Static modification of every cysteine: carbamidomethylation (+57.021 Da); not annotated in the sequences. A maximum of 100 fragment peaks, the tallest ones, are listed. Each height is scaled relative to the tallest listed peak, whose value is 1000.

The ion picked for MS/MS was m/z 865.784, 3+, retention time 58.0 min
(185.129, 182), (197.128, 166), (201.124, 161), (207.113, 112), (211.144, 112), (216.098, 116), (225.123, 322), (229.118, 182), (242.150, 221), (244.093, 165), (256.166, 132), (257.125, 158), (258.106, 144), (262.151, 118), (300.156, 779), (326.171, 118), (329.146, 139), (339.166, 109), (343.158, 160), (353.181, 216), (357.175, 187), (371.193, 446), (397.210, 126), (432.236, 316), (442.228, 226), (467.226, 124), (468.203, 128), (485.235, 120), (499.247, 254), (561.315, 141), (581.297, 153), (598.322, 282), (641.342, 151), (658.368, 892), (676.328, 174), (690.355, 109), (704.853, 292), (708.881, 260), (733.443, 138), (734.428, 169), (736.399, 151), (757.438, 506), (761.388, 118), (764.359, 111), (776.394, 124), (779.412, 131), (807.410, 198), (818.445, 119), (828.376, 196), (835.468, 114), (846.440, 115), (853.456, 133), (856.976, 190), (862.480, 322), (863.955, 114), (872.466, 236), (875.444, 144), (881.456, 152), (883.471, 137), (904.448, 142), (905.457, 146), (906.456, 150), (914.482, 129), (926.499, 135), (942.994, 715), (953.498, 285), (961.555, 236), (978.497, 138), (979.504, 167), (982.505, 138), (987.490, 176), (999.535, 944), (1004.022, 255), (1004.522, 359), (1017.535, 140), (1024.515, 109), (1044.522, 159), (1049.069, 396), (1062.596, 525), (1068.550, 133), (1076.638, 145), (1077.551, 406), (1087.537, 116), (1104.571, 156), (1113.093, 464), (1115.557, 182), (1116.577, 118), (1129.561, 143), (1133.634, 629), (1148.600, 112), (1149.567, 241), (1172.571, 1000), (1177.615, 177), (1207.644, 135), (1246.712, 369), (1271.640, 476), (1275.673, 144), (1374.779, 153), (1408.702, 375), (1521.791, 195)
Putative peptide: ADLAAFTGVDILHVGQDDVPPAFAR
Conf.: probable
Modifications: none; Molecular formula: C117H179N31O36; Backbone bonds with an ion: 16 of 24; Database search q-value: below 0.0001; Species: Frankia alni
Assignments:
561.315 → y5
658.368 → y6
757.438 → y7
872.466 → y8
987.490 → y9
1115.557 → y10
1172.571 → y11
1271.640 → y12
1408.702 → y13
704.853 → y13 2+
1521.791 → y14
761.388 → y14 2+
875.444 → y16 2+
953.498 → y18 2+
1004.022 → y19 2+
1077.551 → y20 2+
1148.600 → y22 2+
300.156 → b3
371.193 → b4
442.228 → b5
690.355 → b7
846.440 → b9
641.342 → y6-NH3
1068.550 → y20-H2O 2+
1104.571 → y21-NH3 2+
353.181 → b4-H2O
818.445 → a9
256.166 → internal-LAA
1004.522 → y19 2+ 13C

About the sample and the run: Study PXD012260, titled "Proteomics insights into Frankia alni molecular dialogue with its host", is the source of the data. Taxonomy: Frankia alni ACN14a. Proteins briefly run into SDS-PAGE, excised as a single band, trypsin-digested; peptides analysed by nanoLC-MS/MS on a Q Exactive HF. The sample: strain: ACN14a. Proteolysis: trypsin.